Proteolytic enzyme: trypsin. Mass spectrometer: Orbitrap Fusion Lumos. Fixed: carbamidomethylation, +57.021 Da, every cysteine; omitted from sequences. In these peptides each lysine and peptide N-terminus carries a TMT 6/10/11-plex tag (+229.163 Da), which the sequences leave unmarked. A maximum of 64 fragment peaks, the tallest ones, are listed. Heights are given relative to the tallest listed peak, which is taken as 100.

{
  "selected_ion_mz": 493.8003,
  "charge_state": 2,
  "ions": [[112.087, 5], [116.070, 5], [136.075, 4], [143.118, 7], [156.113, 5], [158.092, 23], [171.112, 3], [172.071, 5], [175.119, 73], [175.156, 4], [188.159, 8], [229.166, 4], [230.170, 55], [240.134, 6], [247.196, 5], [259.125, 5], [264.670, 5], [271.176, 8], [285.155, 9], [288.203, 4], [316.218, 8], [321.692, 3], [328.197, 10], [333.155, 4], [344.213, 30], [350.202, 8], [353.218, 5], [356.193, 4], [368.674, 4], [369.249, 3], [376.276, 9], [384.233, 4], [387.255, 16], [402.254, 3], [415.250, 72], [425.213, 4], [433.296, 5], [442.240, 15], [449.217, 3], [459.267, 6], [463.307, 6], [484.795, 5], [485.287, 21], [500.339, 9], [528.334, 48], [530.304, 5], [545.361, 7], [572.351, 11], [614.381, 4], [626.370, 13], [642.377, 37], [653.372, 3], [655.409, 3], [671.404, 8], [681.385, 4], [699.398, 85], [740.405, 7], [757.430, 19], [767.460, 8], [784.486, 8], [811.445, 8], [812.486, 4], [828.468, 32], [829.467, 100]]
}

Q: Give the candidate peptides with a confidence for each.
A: NALNGIR [0.95]

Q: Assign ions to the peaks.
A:
- b5, 699.398
- y1, 175.119
- b2, 415.250
- whole tag, 230.170
- b3, 528.334
- b4, 642.377
- b1, 344.213
- y1-17, 158.092
- p-17^2+, 485.287
- a2, 387.255
- y4-17, 442.240
- y5, 572.351
- y3-17, 328.197
- a3, 500.339
- internal-LNG, 285.155
- a5, 671.404
- a6, 784.486
- y2-17, 271.176
- a1, 316.218
- internal-GI-28, 143.118
- y4, 459.267
- p-18^2+, 484.795
- R-17 immonium, 112.087
- internal-NG, 172.071
- internal-ALNG, 356.193
- b6, 812.486
- b5-18, 681.385
- a4, 614.381
- y2, 288.203
- internal-GI, 171.112

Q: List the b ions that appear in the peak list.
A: b1, b2, b3, b4, b5 and b6.

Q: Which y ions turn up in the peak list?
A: y1, y2, y4 and y5.